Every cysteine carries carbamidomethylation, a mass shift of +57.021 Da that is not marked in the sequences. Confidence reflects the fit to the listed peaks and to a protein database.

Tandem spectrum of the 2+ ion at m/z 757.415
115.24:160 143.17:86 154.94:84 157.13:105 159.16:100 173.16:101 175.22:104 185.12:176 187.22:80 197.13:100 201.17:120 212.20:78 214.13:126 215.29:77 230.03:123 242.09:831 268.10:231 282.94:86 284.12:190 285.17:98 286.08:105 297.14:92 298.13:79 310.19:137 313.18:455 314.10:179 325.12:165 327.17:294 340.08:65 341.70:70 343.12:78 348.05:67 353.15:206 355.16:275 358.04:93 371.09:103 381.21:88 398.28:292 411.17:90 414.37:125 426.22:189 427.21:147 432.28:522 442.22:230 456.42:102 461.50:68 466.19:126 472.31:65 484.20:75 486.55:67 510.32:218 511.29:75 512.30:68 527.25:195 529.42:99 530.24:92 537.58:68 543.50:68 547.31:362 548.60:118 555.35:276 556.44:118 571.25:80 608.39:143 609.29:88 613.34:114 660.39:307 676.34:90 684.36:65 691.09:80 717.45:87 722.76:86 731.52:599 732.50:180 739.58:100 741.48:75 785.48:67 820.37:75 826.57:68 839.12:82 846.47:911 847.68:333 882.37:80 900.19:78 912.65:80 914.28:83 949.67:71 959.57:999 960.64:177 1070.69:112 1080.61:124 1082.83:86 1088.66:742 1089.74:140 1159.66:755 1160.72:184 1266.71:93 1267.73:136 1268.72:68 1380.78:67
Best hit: AGILAELDAIDGTVR
Assignment confidence: 0.99
Other candidates: none close
Chemical formula: C65H112N18O23 | Monoisotopic mass: 1512.8148 Da | Residues whose order the peaks leave open: A1-I3, G12-V14
Annotation: [(157.13, "y1-H2O"), (175.22, "y1"), (214.13, "a3"), (242.09, "b3"), (327.17, "a4"), (355.16, "b4"), (398.28, "a5"), (426.22, "b5"), (432.28, "y4"), (547.31, "y5"), (555.35, "b6"), (556.44, "b6 isotope"), (660.39, "y6"), (684.36, "y13-H2O 2+"), (731.52, "y7"), (732.50, "y7 isotope"), (826.57, "a9"), (846.47, "y8"), (949.67, "b10-H2O"), (959.57, "y9"), (960.64, "y9 isotope"), (1088.66, "y10"), (1089.74, "y10 isotope"), (1159.66, "y11"), (1160.72, "y11 isotope")]

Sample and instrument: Derived from Methylorubrum extorquens PA1. Sample details: strain: PA1; material: bacterial cells. Cleavage enzyme: trypsin. Instrument: Orbitrap Fusion; fragmentation: HCD. Fragment m/z values are accurate only to about 0.5.